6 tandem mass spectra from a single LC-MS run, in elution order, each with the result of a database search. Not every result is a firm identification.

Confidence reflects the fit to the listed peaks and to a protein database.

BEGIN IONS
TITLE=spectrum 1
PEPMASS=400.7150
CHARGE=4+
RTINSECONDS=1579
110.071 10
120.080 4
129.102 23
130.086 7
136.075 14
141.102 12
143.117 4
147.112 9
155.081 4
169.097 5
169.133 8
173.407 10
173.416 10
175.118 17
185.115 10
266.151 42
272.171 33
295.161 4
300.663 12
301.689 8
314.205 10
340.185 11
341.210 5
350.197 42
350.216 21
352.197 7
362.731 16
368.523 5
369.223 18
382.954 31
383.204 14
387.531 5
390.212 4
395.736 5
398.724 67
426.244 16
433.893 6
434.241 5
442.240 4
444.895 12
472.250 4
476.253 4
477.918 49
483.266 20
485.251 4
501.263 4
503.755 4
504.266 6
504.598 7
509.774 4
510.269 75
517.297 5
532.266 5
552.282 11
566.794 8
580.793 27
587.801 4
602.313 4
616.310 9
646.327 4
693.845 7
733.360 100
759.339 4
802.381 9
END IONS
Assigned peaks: 175.118 = y1 | 272.171 = y2 | 369.223 = y3 | 185.115 = y3(2+) | 426.244 = y4 | 483.266 = y5 | 646.327 = y6 | 733.360 = y7 | 477.918 = y13(3+) | 510.269 = y14(3+) | 382.954 = y14(4+) | 169.097 = b2 | 434.241 = b8(2+) | 587.801 = b11(2+) | 616.310 = b12(2+) | 352.197 = y3-NH3 | 141.102 = a2 | 155.081 = internal GP | 136.075 = immonium Y | 383.204 = y14(4+) isotope
Putative peptide: APLSRGR[Methyl]DSYGGPPR (0.35) / APLSR[Methyl]GRDSYGGPPR (0.35) / APLSRGRD[Methyl]SYGGPPR (0.15) / something else (0.15)
Organism: Homo sapiens

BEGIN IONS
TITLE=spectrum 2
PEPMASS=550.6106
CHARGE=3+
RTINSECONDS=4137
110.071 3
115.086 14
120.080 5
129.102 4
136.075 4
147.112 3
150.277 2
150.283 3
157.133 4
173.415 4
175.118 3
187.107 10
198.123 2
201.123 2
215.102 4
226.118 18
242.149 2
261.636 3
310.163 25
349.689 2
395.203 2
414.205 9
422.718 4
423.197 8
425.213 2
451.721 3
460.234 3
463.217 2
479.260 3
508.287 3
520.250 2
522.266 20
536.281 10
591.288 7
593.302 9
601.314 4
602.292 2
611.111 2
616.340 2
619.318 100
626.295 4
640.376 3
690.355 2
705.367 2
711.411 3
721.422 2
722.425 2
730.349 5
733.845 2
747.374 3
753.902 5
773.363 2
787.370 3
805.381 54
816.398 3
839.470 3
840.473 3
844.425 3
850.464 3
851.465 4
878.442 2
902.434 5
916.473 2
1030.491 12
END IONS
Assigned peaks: none
Putative peptide: no reliable match

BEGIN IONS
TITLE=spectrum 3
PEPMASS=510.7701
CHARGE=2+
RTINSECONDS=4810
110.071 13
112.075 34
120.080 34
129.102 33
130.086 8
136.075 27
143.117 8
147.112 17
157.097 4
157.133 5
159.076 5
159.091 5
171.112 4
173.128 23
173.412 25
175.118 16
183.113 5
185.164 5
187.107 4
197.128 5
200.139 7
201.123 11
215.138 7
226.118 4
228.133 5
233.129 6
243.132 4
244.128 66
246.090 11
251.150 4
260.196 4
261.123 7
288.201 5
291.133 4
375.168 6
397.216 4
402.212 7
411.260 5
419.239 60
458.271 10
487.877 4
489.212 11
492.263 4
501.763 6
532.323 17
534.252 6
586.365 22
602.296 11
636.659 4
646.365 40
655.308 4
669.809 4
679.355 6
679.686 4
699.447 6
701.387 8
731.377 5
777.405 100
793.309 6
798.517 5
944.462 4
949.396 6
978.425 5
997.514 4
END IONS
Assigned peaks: 175.118 = y1 | 419.239 = y3 | 532.323 = y4 | 646.365 = y5 | 777.405 = y6 | 244.128 = b2 | 375.168 = b3 | 489.212 = b4 | 602.296 = b5 | 402.212 = y3-NH3 | 226.118 = b2-H2O | 501.763 = prec-H2O(2+) | 200.139 = internal NI-CO | 228.133 = internal NI | 246.090 = internal MN | 120.080 = immonium F
Putative peptide: SK[Formyl]MNIPFR (0.55) / [Formyl]-SKMNIPFR (0.30) / something else (0.15)
Organism: Homo sapiens

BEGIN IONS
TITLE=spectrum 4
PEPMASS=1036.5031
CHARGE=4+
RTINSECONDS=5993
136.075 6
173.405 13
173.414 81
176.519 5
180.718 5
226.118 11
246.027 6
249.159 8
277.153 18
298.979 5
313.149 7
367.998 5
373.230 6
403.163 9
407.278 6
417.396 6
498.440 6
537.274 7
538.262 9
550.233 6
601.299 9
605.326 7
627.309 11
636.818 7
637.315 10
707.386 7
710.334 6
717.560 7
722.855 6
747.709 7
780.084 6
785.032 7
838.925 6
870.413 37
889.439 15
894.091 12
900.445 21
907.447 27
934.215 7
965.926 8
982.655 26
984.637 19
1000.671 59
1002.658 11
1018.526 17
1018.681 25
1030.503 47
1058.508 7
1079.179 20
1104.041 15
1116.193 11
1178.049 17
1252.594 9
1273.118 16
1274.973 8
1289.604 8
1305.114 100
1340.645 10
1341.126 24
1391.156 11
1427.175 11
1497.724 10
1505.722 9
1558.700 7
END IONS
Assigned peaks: 1018.526 = y10 | 900.445 = y18(2+) | 1030.503 = y20(2+) | 1104.041 = y21(2+) | 1305.114 = y25(2+) | 870.413 = y25(3+) | 894.091 = y26(3+) | 1391.156 = y27(2+) | 1079.179 = y32(3+) | 277.153 = b2 | 605.326 = b5 | 907.447 = b8 | 1273.118 = y25-CH4SO(2+) | 889.439 = b8-H2O | 249.159 = a2 | 226.118 = internal QP | 313.149 = internal SQP | 403.163 = internal PSAM[Oxidation] | 550.233 = internal PSAM[Oxidation]F | 136.075 = immonium Y
Putative peptide: YLLSQSSQPQSAATAPSAM[Oxidation]FPYPGQHGPAHPAFSIGSPSR at M+1 (0.90)
PTMs: oxidation on M19 | Explained intensity: 43% | Organism: Homo sapiens

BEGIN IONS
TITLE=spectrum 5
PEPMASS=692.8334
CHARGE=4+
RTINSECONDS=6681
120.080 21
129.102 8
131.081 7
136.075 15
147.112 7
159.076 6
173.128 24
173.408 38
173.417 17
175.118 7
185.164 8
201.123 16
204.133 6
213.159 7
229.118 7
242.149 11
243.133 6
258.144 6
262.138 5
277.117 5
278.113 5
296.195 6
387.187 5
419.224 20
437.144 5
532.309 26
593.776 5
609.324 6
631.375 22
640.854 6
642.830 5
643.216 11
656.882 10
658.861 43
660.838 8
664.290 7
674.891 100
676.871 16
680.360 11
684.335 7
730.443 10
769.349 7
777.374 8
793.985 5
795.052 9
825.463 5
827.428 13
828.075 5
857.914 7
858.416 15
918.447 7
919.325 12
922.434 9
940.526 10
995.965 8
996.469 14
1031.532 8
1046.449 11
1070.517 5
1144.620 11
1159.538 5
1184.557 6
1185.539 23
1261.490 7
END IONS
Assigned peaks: 147.112 = y1 | 204.133 = y2 | 419.224 = y4 | 532.309 = y5 | 631.375 = y6 | 730.443 = y7 | 857.914 = y16(2+) | 922.434 = y17(2+) | 995.965 = y18(2+) | 159.076 = b2 | 258.144 = b3 | 387.187 = b4 | 664.290 = b6 | 777.374 = b7 | 129.102 = y1-H2O | 131.081 = a2 | 120.080 = immonium F | 136.075 = immonium Y | 858.416 = y16(2+) isotope | 996.469 = y18(2+) isotope
Putative peptide: SAVEYNIFEGM[Oxidation]EC[Carbamidomethyl]HGSPLVVISQGK at M+1 (0.98)
PTMs: oxidation on M11 and carbamidomethylation on C13 | Explained intensity: 30% | Organism: Homo sapiens

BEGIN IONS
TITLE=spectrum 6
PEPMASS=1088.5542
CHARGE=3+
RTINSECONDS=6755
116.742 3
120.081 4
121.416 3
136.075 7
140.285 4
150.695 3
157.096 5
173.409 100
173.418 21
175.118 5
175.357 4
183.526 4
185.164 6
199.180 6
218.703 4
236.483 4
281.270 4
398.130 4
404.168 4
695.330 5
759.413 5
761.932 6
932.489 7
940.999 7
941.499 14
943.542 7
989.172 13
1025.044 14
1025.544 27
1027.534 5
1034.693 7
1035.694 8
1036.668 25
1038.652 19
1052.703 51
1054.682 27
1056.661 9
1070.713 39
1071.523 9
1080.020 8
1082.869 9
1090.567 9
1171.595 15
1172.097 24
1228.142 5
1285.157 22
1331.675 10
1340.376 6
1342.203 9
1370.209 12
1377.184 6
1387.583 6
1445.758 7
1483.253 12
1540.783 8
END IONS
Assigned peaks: 175.118 = y1 | 941.499 = y17(2+) | 1025.544 = y19(2+) | 1171.595 = y21(2+) | 1228.142 = y22(2+) | 1285.157 = y23(2+) | 1370.209 = y25(2+) | 1483.253 = y27(2+) | 989.172 = y27(3+) | 695.330 = b7 | 932.489 = y8-H2O | 1377.184 = b26-NH3(2+) | 157.096 = a2 | 1082.869 = prec-NH3(3+) | 120.081 = immonium F | 136.075 = immonium Y | 1172.097 = y21(2+) isotope
Putative peptide: SPNPEGINIYEPAPPTGPTQRPLETLGN[Deamidated]FR (0.50) / SPNPEGINIYEPAPPTGPTQ[Deamidated]RPLETLGNFR (0.30) / something else (0.20)

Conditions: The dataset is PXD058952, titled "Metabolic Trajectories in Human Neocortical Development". Taxon: Homo sapiens. Peptides were produced with trypsin as the protease. Setup: Orbitrap Fusion, HCD.